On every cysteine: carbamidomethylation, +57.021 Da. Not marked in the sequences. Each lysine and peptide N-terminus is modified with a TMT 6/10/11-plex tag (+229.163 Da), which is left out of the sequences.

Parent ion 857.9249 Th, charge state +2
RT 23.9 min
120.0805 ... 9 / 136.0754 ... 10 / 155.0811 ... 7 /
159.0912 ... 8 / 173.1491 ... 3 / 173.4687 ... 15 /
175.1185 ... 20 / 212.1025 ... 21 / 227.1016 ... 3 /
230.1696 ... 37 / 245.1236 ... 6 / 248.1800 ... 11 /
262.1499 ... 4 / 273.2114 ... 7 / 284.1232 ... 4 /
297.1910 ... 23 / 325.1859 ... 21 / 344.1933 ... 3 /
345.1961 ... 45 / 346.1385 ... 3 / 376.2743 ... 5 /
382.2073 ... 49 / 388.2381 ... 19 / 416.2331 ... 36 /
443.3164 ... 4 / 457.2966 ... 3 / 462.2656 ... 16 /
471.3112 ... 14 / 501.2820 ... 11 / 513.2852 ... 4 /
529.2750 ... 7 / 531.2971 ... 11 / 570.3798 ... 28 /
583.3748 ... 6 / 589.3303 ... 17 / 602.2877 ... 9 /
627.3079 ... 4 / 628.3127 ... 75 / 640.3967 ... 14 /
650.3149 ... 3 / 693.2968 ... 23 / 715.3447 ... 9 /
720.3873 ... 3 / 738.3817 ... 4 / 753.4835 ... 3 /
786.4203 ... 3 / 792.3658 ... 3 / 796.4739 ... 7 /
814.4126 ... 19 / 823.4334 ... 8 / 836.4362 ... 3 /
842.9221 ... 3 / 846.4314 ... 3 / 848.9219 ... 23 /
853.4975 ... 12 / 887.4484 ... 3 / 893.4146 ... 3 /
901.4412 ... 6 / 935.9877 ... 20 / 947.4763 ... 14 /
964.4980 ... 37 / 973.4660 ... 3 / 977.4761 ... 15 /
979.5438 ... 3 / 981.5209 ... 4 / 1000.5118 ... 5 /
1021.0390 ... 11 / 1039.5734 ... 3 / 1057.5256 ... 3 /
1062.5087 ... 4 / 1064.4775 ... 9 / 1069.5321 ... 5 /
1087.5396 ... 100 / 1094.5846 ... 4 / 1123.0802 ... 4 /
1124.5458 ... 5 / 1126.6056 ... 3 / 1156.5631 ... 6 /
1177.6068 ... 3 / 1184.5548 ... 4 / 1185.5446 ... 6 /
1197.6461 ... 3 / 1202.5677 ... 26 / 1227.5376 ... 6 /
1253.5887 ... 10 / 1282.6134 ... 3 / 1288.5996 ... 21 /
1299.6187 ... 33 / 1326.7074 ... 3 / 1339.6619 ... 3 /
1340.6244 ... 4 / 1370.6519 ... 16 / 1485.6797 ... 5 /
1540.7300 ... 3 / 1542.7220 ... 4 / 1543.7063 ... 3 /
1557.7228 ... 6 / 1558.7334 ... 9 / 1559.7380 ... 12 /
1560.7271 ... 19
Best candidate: DAPN[+0.9840]SVYFESLSR
Assignment confidence: secure
Modifications: deamidation on N4
Chemical formula: C73[13C]4H116N17[15N]O26
Calculated monoisotopic mass: 1713.8413 Da
Explained intensity: 49%
Precursor neutral mass: 1713.835 Da
Ions assigned:
mz,ion
120.08,immonium F
136.08,immonium Y
175.12,y1
230.17,cleaved tag
245.12,y2-NH3
262.15,y2
284.12,int APN[+0.9840]
345.20,b1
388.24,a2
416.23,b2
462.27,y4
513.29,b3
628.31,b4
650.31,y11++
715.34,b5
738.38,y6
786.42,a6
814.41,b6
848.92,prec-H2O++
901.44,y7
977.48,b7
1000.51,y8
1069.53,y9-H2O
1087.54,y9
1124.55,b8
1184.55,y10-H2O
1185.54,y10-NH3
1202.57,y10
1253.59,b9
1299.62,y11
1340.62,b10
1370.65,y12
1540.73,b12

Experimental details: This one is from Thermochaetoides thermophila. The sample: strain: CGMCC 3.17990; material: mycelium; medium: CCM medium; time: 3 days growth; temperature: 30, 50 and 55 °C mixed in one TMT set; fraction: 8. Cleaved with trypsin. Precursors were fragmented using HCD; instrument: Q Exactive Plus.